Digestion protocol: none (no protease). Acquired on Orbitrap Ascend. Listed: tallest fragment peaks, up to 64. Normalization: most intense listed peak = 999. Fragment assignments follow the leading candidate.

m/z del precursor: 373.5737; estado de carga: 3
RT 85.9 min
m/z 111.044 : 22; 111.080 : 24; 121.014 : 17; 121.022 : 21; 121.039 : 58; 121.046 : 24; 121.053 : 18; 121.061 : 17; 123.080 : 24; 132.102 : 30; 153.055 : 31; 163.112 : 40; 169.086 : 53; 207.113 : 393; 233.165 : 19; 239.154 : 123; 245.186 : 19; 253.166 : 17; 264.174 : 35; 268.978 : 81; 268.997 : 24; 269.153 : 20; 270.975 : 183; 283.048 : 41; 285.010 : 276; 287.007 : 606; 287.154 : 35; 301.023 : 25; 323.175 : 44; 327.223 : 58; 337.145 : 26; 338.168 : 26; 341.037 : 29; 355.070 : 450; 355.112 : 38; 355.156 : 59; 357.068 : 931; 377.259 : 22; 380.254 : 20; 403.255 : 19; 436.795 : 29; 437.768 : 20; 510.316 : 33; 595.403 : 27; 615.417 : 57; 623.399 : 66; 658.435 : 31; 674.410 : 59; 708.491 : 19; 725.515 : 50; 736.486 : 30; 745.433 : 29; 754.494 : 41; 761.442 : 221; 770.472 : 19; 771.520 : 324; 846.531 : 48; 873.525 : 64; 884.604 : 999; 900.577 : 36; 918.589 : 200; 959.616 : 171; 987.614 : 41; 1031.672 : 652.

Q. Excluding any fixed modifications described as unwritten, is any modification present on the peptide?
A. No modifications to list.

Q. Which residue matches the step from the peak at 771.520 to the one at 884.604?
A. The distance between the peaks is 113.084, which fits the residue mass of leucine or isoleucine (L/I), 113.084.

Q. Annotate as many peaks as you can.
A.
132.102 y1
245.186 y2
615.417 y5
771.520 y6
884.604 y7
1031.672 y8
761.442 b6
437.768 b7++
987.614 b8
754.494 y6-NH3
377.259 y6-H2O++
207.113 a2
959.616 a8

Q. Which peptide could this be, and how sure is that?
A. SFIRTRLLL
Confidence: 98%